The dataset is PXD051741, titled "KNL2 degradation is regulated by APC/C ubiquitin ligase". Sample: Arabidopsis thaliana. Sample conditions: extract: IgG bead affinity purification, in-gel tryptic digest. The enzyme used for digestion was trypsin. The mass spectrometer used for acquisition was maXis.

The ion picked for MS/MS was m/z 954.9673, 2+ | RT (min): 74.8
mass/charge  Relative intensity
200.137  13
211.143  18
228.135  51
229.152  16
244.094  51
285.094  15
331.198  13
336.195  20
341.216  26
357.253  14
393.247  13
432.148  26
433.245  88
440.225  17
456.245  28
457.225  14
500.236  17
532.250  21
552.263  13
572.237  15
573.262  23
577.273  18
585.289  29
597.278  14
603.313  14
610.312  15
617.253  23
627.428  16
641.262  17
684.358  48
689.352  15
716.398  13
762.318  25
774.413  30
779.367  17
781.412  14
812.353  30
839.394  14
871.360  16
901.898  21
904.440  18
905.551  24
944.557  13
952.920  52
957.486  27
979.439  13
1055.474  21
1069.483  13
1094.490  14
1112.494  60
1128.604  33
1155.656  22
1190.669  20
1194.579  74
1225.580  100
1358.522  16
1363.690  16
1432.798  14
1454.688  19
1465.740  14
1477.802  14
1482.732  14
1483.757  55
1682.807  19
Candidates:
  NIIDEVLGTC(+57.02)EIFEEK (0.99)
Modified residues: carbamidomethylation on C10
Calculated mass: 1907.9186 Da
Bonds covered: 8 of 15
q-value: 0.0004
Protein match: T-complex protein 1 subunit eta (CCT7, Q9SF16)
Residues: 339-354
Residues whose order the peaks leave open: N1-I2, T9-I12, F13-K16
Ions assigned:
ion	m/z
y4	552.263
y8	1055.474
y9	1112.494
y10	1225.580
b2	228.135
b3	341.216
b4	456.245
b5	585.289
b6	684.358
y9-H2O	1094.490
a2	200.137